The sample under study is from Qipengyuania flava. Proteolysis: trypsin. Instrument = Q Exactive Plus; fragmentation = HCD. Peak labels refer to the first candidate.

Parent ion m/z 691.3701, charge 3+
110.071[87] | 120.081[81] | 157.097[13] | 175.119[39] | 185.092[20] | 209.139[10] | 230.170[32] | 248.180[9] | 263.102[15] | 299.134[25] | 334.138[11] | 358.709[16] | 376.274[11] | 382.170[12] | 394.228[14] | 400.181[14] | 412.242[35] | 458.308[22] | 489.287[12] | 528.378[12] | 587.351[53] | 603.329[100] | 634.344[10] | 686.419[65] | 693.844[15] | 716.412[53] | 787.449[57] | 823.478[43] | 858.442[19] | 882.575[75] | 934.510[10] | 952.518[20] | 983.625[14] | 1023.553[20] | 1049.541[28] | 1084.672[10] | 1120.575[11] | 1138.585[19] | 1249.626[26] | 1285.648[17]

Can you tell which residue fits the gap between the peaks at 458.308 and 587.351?
A difference of 129.043 is observed; it matches glutamate (E), residue mass 129.043.

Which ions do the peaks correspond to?
110.07  H immonium
120.08  F immonium
175.12  y1
230.17  whole tag
263.10  FD internal
334.14  AFD internal
412.24  y7++
458.31  y4
489.29  b3
587.35  y5
603.33  b4
686.42  y6
693.84  b11++
716.41  b5
787.45  b6
823.48  y7
934.51  b7
952.52  y8
1023.55  y9
1049.54  b8
1120.58  b9
1138.59  y10
1249.63  b10
1285.65  y11

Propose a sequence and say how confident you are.
(tmt)-TTGNLAFDAEHVEVLAR
Posterior probability: 0.99
Alternative assignments: -

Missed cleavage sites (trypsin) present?
It has none.

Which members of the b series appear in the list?
b3, b4, b5, b6, b7, b8, b9, b10 and b11.

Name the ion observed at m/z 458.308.
Ion: y4. m/z: 458.308. Corresponds to the last 4 residues (VLAR), charge 1+.